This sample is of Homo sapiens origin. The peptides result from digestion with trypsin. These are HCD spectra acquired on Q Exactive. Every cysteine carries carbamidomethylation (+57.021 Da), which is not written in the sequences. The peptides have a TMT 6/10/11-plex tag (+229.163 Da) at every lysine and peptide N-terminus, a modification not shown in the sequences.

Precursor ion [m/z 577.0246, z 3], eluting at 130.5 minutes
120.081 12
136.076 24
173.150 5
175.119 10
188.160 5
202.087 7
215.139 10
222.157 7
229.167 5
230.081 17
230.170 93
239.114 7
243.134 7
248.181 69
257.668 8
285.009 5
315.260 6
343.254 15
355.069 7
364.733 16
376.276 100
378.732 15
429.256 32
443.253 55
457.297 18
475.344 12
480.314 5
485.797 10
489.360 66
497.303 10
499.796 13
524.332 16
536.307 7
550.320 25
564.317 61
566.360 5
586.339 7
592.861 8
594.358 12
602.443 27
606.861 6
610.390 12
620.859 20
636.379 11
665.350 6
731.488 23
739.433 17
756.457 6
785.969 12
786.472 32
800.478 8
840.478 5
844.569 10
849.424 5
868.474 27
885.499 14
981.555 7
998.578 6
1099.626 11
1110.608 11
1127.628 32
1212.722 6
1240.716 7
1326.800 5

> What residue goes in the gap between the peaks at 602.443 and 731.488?
The gap amounts to 129.045; the matching residue is glutamate (E) at residue mass 129.043.

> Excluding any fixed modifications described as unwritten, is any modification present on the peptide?
The answer is no.

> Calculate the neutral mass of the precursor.
From (m/z − 1.00728) × 3 we get 1728.052 Da.

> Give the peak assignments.
y1 +K	376.276
y2 +I	489.360
y3 +I	602.443
y4 +E	731.488
y5 +I	844.569
b2++ +QR	257.668
b4 +LE	756.457
b4++	378.732
b5 +E	885.499
b5++	443.253
b6 +I	998.578
b6++	499.796
b7 +E	1127.628
b7++	564.317
b8 +I	1240.716
b8++	620.859
b2-NH3	497.303
b3-NH3	610.390
b4-NH3	739.433
b5-NH3	868.474
b6-NH3	981.555
b7-NH3	1110.608
a7	1099.626
a8	1212.722
int(LE-CO)	215.139
int(LE)	243.134
intact tag	230.170

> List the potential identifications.
QRLEEIEIIK (near certain, 98%)